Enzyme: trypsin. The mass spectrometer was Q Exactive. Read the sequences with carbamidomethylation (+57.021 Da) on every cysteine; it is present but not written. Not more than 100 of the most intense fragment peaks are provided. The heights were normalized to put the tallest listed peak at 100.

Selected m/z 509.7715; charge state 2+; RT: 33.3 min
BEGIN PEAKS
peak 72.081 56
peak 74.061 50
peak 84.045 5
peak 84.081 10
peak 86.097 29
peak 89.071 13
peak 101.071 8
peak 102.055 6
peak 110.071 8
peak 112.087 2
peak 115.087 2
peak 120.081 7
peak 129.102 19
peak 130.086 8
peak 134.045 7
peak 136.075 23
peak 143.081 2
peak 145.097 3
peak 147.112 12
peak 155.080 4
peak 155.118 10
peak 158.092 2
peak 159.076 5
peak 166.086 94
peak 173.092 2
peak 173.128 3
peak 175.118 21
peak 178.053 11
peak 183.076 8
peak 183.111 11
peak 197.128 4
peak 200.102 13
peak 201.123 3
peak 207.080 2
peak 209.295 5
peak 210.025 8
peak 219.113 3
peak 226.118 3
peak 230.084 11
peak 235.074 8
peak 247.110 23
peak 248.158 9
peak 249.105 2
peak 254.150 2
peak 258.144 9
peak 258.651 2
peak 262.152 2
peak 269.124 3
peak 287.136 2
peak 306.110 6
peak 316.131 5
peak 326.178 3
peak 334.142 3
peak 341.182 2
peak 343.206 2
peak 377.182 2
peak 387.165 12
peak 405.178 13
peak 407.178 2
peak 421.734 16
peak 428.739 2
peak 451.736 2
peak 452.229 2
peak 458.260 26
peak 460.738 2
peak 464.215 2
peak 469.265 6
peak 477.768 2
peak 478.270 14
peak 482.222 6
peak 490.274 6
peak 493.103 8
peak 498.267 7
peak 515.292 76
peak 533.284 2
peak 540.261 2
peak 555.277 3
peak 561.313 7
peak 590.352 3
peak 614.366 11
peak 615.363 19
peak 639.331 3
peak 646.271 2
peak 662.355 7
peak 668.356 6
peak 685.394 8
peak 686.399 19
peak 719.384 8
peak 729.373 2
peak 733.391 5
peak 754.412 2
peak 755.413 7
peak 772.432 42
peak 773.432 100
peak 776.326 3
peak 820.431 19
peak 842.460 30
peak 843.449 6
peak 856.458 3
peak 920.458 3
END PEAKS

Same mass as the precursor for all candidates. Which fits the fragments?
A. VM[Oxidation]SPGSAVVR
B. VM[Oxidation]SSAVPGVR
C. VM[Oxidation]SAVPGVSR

Answer C: VM[Oxidation]SAVPGVSR. Matches among the b and y ions: 6 for A, 6 for B and 10 for C.

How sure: high, 99%
Identified fragments:
72.08 imm(V)
112.09 imm(R-NH3)
158.09 y1-NH3
175.12 y1
183.11 b2-CH4SO
219.11 a2
247.11 b2
254.15 internal VPG
258.14 internal SAV
262.15 y2
306.11 internal M[Oxidation]SA
316.13 b3-H2O
334.14 b3
341.18 b4-CH4SO
343.21 y7++
377.18 a4
387.17 b4-H2O
405.18 b4
477.77 parent-CH4SO++
498.27 y5-NH3
515.29 y5
614.37 y6
685.39 y7
754.41 y8-H2O
755.41 y8-NH3
772.43 y8